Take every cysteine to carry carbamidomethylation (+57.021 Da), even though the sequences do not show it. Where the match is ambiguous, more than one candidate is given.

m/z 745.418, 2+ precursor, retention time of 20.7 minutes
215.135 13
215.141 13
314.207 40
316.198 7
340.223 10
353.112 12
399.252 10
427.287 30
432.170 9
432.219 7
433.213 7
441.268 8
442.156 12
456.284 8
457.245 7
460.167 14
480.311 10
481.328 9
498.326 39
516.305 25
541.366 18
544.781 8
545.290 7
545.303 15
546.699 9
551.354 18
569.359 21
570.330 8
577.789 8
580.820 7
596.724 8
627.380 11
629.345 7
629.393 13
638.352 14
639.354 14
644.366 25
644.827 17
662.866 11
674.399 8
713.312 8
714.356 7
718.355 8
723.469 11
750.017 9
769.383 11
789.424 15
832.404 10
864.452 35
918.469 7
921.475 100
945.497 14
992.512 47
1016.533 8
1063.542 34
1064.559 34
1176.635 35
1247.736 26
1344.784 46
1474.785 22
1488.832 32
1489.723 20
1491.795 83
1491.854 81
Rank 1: TLVLAAGGYVIDAAR 99%
Mods: none
Organism: Akkermansia muciniphila
Precursor neutral mass: 1488.821 Da
Stretches of unproven order: T1-L2, G8-Y9, D12-R15
Labelled peaks: b(2)+ at 215.141, b(3)+ at 314.207, b(4)+ at 427.287, y(4)+ at 432.219, b(5)-H2O+ at 480.311, b(5)+ at 498.326, a(6)+ at 541.366, y(5)+ at 545.303, b(6)-H2O+ at 551.354, b(6)+ at 569.359, y(13)-H2O++ at 629.345, y(13)++ at 638.352, y(6)+ at 644.366, y(7)-H2O+ at 789.424, y(8)+ at 864.452, y(9)+ at 921.475, y(10)+ at 992.512, y(11)+ at 1063.542, y(12)+ at 1176.635

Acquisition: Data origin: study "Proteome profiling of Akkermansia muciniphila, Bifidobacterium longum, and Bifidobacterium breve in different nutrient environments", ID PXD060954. The sample is from Akkermansia muciniphila ATCC BAA-835. Sample conditions: strain: ATCC BAA-835; treatment: monoculture; medium: BHI base medium; material: cell pellet; time: 24 h. Digestion: trypsin. These spectra were measured on timsTOF Pro.